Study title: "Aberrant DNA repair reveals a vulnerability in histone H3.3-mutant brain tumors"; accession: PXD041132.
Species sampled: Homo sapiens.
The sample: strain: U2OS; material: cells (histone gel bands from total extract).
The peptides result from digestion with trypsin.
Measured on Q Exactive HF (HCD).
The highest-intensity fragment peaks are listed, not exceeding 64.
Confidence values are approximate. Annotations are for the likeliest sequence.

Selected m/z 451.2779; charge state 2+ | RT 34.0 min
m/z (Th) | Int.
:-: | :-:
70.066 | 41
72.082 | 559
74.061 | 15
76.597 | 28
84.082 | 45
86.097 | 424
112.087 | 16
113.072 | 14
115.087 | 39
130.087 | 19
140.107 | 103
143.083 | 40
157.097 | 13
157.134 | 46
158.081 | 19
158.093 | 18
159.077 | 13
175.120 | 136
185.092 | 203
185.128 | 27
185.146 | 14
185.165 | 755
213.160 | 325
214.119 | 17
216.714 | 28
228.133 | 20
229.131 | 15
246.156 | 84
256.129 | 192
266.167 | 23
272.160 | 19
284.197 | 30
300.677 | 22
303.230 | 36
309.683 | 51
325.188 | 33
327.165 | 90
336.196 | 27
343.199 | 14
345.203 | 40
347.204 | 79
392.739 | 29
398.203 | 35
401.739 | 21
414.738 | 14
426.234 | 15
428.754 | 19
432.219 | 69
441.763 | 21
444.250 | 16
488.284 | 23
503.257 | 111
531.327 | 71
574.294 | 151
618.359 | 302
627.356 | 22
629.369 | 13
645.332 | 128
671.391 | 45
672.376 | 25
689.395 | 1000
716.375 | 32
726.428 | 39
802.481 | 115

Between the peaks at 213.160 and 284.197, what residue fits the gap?
Gap of 71.037 observed, consistent with residue mass 71.037 for alanine (A).

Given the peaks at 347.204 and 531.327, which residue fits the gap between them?
The observed gap, 184.123, agrees with the residue mass of lysine (K) with propionylation, 184.121.

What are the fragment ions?
689.395 → y6
185.165 → a2
72.082 → imm(V)
86.097 → imm(L/I)
213.160 → b2
618.359 → y5
175.120 → y1
802.481 → y7
246.156 → y2
347.204 → y3
531.327 → y4
309.683 → y5++
157.134 → internal LA-CO
671.391 → y6-H2O
345.203 → y6++
325.188 → internal ASK[+56.0262]-H2O
284.197 → b3
392.739 → y7-H2O++
185.128 → internal LA
336.196 → y6-H2O++
266.167 → y4++
300.677 → y5-H2O++
401.739 → y7++
272.160 → internal SK[+56.0262]
158.093 → y1-NH3
444.250 → internal ASK[+56.0262]T
112.087 → imm(R-NH3)
74.061 → imm(T)
229.131 → y2-NH3
343.199 → internal ASK[+56.0262]
159.077 → internal AS

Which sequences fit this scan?
VLASK[+56.0262]TAR
Confidence: probable